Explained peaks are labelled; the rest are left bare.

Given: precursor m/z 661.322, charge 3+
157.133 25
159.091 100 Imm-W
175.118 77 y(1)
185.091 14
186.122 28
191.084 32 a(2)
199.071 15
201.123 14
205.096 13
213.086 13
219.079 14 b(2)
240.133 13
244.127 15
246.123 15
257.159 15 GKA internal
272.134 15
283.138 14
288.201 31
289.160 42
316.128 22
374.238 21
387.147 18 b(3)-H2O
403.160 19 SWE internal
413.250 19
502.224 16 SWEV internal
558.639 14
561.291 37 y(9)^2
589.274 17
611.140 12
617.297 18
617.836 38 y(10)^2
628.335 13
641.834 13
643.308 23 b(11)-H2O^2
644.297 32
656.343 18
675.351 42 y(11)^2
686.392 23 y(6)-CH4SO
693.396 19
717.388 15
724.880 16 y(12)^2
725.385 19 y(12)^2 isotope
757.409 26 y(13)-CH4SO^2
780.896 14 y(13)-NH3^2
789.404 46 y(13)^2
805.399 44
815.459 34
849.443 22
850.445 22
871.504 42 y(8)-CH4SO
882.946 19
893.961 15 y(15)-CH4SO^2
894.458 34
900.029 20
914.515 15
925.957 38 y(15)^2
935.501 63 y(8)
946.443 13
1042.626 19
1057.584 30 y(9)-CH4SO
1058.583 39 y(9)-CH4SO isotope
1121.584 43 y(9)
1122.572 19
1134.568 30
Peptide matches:
1) MSWEVDIWGKATM[Oxidation]QKR	99%
PTMs: oxidation on M13 | Calculated monoisotopic mass: 1980.9550 Da | Cleavages seen: 9 of 15 | Protein: RND efflux system, outer membrane lipoprotein, NodT family (Fjoh_3226, A5FEY6) | Species: Flavobacterium johnsoniae | Neutral mass: 1980.944 Da | Residues the ladder does not order: G9-K15

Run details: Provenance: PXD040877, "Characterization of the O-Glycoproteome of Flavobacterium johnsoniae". Sample organism: Flavobacterium johnsoniae UW101. The sample: strain: UW101; extract: SDS-PAGE gel bands, trypsin digest. Digested with trypsin. Instrument of acquisition: Orbitrap Fusion Lumos.